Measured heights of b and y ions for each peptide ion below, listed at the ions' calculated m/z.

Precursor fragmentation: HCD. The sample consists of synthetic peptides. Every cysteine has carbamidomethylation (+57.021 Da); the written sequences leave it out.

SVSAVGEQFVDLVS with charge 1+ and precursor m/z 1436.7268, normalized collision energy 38
- 187.108/1000 (b2)
- 274.140/566 (b3)
- 345.177/886 (b4)
- 630.309/239 (b7)
- 758.368/135 (b8)

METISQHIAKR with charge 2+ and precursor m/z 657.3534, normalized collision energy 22
- 175.119/271 (y1)
- 261.090/118 (b2)
- 303.214/50 (y2)
- 362.138/172 (b3)
- 374.251/166 (y3)
- 420.246/79 (y7 2+)
- 475.222/73 (b4)
- 476.788/130 (y8 2+)
- 487.335/60 (y4)
- 527.312/1000 (y9 2+)
- 591.833/199 (y10 2+)
- 624.394/201 (y5)
- 752.453/90 (y6)
- 827.372/125 (b7)
- 839.485/471 (y7)
- 940.456/140 (b8)
- 952.569/66 (y8)
- 1011.493/95 (b9)
- 1053.616/140 (y9)
- 1139.588/164 (b10)

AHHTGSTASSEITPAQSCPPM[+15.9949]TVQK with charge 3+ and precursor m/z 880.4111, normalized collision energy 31
- 147.113/65 (y1)
- 209.103/92 (b2)
- 275.171/98 (y2)
- 346.162/70 (b3)
- 374.240/39 (y3)
- 382.178/40 (b8 2+)
- 408.718/141 (y7 2+)
- 425.694/40 (b9 2+)
- 447.210/52 (b4)
- 469.210/26 (b10 2+)
- 475.287/60 (y4)
- 488.733/38 (y8 2+)
- 533.731/378 (b11 2+)
- 590.273/175 (b12 2+)
- 591.263/61 (b6)
- 596.278/51 (y10 2+)
- 631.797/184 (y11 2+)
- 640.797/305 (b13 2+)
- 680.323/391 (y12 2+)
- 689.323/48 (b14 2+)
- 719.376/107 (y6)
- 724.842/39 (b15 2+)
- 730.847/126 (y13 2+)
- 763.348/78 (b8)
- 788.871/49 (b16 2+)
- 816.428/1000 (y7)
- 832.387/69 (b17 2+)
- 850.380/76 (b9)
- 937.412/62 (b10)
- 976.459/169 (y8)
- 1063.491/298 (y9)
- 1066.455/350 (b11)
- 1179.539/249 (b12)
- 1191.550/48 (y10)
- 1262.587/419 (y11)
- 1280.587/312 (b13)
- 1359.640/374 (y12)
- 1448.676/27 (b15)
- 1460.687/70 (y13)

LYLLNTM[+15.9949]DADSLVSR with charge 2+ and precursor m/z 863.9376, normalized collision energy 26
- 175.119/45 (y1)
- 262.151/259 (y2)
- 277.155/1000 (b2)
- 361.219/145 (y3)
- 390.239/907 (b3)
- 474.303/55 (y4)
- 503.323/113 (b4)
- 505.235/9 (y9 2+)
- 555.758/65 (y10 2+)
- 561.336/194 (y5)
- 612.780/101 (y11 2+)
- 617.366/55 (b5)
- 669.322/195 (y12 2+)
- 676.362/124 (y6)
- 718.413/31 (b6)
- 725.864/293 (y13 2+)
- 747.400/150 (y7)
- 807.396/58 (y14 2+)
- 862.427/256 (y8)
- 865.449/11 (b7)
- 980.476/12 (b8)
- 1009.462/290 (y9)
- 1051.513/10 (b9)
- 1110.510/406 (y10)
- 1166.540/18 (b10)
- 1224.552/728 (y11)
- 1253.572/5 (b11)
- 1337.637/340 (y12)
- 1366.656/8 (b12)
- 1450.721/105 (y13)
- 1465.724/11 (b13)
- 1613.784/5 (y14)